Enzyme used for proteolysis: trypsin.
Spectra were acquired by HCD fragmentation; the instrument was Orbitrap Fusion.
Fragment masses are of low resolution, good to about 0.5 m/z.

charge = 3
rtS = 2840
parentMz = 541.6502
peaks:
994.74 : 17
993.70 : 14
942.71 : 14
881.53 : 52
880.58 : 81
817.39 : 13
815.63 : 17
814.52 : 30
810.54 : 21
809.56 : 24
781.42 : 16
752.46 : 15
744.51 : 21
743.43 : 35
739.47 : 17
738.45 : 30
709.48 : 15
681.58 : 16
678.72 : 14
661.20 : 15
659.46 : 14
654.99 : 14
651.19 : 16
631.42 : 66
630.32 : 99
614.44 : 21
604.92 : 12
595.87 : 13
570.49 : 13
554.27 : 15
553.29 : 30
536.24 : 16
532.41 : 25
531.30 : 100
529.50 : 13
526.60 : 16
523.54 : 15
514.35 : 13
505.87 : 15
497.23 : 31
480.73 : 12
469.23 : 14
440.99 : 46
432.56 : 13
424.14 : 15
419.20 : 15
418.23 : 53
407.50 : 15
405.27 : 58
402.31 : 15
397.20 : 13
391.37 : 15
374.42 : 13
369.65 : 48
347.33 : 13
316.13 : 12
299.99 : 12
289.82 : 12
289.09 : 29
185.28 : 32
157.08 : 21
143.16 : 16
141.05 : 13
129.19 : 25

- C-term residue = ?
  Arginine [R].

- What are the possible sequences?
  VRPTVQGAAIVLENR
Certainty: 0.99

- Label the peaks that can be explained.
  y1-H2O = 157.08 | y2 = 289.09 | b7++ = 369.65 | b8++ = 405.27 | y3 = 418.23 | y3 M+1 = 419.20 | b9++ = 440.99 | b10++ = 497.23 | y4 = 531.30 | y4 M+1 = 532.41 | b5 = 553.29 | y5 = 630.32 | b7 = 738.45 | b7 M+1 = 739.47 | y6 = 743.43 | y6 M+1 = 744.51 | b8 = 809.56 | y7 = 814.52 | y7 M+1 = 815.63 | b9 = 880.58 | b9 M+1 = 881.53 | b10 = 993.70

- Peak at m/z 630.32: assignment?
  m/z 630.32 is identified as y5, representing the last 5 residues (VLENR), charge 1+.

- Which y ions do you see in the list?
  y2, y3, y4, y5, y6 and y7.